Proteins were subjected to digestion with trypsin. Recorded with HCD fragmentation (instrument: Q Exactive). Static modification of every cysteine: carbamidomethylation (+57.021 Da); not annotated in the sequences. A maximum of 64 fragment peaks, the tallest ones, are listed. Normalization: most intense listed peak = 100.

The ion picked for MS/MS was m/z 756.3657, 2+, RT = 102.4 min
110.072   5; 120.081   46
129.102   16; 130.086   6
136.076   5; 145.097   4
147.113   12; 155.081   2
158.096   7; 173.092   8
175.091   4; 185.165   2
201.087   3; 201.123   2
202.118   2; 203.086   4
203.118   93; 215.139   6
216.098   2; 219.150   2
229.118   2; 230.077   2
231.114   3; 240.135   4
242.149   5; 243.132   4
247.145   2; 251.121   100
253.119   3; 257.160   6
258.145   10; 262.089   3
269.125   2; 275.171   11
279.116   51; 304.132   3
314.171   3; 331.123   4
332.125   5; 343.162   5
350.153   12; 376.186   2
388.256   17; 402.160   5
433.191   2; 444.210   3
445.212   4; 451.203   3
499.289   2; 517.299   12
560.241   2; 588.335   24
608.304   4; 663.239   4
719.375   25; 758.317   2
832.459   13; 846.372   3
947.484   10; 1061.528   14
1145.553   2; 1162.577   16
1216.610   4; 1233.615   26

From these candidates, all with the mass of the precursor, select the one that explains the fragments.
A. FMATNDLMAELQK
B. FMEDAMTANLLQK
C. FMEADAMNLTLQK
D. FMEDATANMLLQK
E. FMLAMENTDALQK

(A)
Tally of matched b and y ions: 14 for A, 5 for B, 5 for C, 5 for D and 5 for E.

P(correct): 99%
Explained peaks: 147.113 = y1; 275.171 = y2; 388.256 = y3; 517.299 = y4; 588.335 = y5; 719.375 = y6; 832.459 = y7; 947.484 = y8; 1061.528 = y9; 1162.577 = y10; 1233.615 = y11; 279.116 = b2; 350.153 = b3; 451.203 = b4; 129.102 = y1-H2O; 130.086 = y1-NH3; 257.160 = y2-H2O; 258.145 = y2-NH3; 499.289 = y4-H2O; 1145.553 = y10-NH3; 608.304 = y11-H2O²⁺; 433.191 = b4-H2O; 663.239 = b6-NH3; 251.121 = a2; 145.097 = internal AT-CO; 155.081 = internal AT-H2O; 173.092 = internal AT; 175.091 = internal MA-CO; 201.087 = internal AE; 201.123 = internal DL-CO; 203.086 = internal MA; 215.139 = internal EL-CO; 216.098 = internal TN; 229.118 = internal DL; 230.077 = internal ND; 242.149 = internal LQ; 243.132 = internal EL; 304.132 = internal MAT; 314.171 = internal AEL; 331.123 = internal TND; 332.125 = internal MAE; 343.162 = internal NDL; 402.160 = internal ATND; 444.210 = internal TNDL; 445.212 = internal LMAE; 120.081 = Imm-F